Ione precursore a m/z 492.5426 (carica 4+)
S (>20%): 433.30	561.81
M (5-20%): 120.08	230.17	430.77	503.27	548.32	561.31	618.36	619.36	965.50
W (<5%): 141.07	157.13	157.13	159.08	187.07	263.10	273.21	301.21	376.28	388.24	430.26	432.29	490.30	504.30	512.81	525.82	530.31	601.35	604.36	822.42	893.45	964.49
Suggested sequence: (+229.16)-ASDK(+229.16)FDIIADGK(+229.16) (high, 99%)
Chemical formula: C80[13C]12H150N17[15N]3O26; Calculated mass: 1966.1344 Da; Precursor error: +3.5 ppm; Matched intensity: 85%; Backbone bonds with an ion: 11 of 11; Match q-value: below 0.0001; Organism: Mus musculus; Observed mass: 1966.141 Da
Labelled peaks: 120.08: imm(F) | 159.08: int AD-CO | 187.07: int AD | 230.17: whole tag | 263.10: int FD | 273.21: a1 | 301.21: b1 | 376.28: y1 | 388.24: b2 | 430.77: b4++ | 433.30: y2 | 503.27: b3 | 504.30: b5++ | 530.31: y3-H2O | 548.32: y3 | 561.81: b6++ | 601.35: y4-H2O | 618.36: b7++ | 619.36: y4

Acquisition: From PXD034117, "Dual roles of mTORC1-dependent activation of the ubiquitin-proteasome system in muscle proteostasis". The analysed material came from Mus musculus. Experimental condition: material: skeletal muscle. Peptides were generated by digestion with trypsin. These spectra were measured on Q Exactive HF.